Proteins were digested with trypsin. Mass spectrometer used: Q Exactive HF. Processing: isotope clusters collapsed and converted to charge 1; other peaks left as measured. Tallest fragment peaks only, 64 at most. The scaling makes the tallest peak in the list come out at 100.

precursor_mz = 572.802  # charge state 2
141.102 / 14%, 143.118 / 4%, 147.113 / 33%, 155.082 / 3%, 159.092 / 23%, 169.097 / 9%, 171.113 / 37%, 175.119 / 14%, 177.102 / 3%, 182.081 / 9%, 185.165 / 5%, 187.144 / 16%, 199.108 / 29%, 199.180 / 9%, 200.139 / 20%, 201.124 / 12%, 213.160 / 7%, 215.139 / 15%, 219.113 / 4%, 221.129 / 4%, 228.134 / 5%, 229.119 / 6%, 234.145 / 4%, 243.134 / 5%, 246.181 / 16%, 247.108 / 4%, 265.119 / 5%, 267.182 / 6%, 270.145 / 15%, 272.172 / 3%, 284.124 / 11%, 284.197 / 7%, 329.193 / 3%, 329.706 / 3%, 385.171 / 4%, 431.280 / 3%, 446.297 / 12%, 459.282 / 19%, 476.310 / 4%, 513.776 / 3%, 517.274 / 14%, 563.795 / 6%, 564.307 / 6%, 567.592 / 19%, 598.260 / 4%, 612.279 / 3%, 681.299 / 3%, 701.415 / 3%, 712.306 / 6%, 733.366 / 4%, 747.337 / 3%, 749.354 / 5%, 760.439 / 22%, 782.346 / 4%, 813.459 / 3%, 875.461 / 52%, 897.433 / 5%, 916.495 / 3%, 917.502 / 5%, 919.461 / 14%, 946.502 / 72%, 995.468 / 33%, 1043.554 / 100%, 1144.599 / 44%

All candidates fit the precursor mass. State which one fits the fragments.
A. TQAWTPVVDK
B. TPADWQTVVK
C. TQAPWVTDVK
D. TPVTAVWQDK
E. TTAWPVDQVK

It is B, TPADWQTVVK.

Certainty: 0.99
Interpreted peaks: [(141.10, "internal-PA-CO"), (147.11, "y1"), (159.09, "immonium W"), (169.10, "internal-PA"), (171.11, "a2"), (199.11, "b2"), (201.12, "internal-TV"), (246.18, "y2"), (270.15, "b3"), (284.12, "internal-PAD"), (385.17, "b4"), (446.30, "y4"), (563.80, "prec-H2O^2+"), (598.26, "internal-PADWQ"), (681.30, "b6-H2O"), (760.44, "y6"), (782.35, "b7-H2O"), (875.46, "y7"), (946.50, "y8"), (1043.55, "y9"), (1144.60, "prec")]